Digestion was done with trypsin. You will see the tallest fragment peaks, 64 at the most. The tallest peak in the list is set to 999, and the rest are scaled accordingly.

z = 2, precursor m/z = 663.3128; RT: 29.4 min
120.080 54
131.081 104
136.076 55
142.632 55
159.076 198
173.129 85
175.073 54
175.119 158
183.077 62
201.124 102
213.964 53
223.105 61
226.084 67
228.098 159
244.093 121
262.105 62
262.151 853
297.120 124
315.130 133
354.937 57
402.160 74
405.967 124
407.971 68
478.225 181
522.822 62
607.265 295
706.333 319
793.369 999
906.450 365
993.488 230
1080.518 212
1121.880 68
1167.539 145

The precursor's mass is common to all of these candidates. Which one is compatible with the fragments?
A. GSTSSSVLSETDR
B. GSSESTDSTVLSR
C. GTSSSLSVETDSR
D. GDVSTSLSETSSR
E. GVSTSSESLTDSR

C: GTSSSLSVETDSR. Tally of matched b and y ions: 5 for A, 2 for B, 11 for C, 2 for D and 3 for E.

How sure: almost certain
What each peak is: a2 (131.081); b2 (159.076); internal SL-CO (173.129); internal SS (175.073); y1 (175.119); internal SL (201.124); b3-H2O (228.098); internal SSS-H2O (244.093); internal SSS (262.105); y2 (262.151); b4-H2O (315.130); b5-H2O (402.160); y4 (478.225); y5 (607.265); y6 (706.333); y7 (793.369); y8 (906.450); y9 (993.488); y10 (1080.518); y11 (1167.539)